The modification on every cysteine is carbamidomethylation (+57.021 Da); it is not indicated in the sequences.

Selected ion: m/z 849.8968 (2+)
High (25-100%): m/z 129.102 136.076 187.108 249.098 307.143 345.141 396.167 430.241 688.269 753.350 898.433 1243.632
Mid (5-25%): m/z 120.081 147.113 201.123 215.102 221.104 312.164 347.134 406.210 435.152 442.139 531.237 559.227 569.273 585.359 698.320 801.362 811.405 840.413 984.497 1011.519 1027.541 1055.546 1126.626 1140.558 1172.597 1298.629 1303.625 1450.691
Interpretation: [-17.0265]-QHFYELSLEYVCK - 99%
Chemical formula: C79H111N17O23S
Theoretical neutral mass: 1697.7759 Da
Precursor error: +1.8 ppm
Taxon: Homo sapiens
Observed mass: 1697.779 Da
Order not fixed by the main ion series: Q1-H2
Ions assigned: 147.113 y1, 307.143 y2, 406.210 y3, 569.273 y4, 698.320 y5, 811.405 y6, 898.433 y7, 1011.519 y8, 1140.558 y9, 1303.625 y10, 1450.691 y11, 249.098 b2, 396.167 b3, 559.227 b4, 688.269 b5, 801.362 b6, 129.102 y1-H2O, 221.104 a2, 531.237 a4, 201.123 internal LS, 120.081 immonium F, 136.076 immonium Y

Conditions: Taxonomy: Homo sapiens. Fragmentation used: HCD.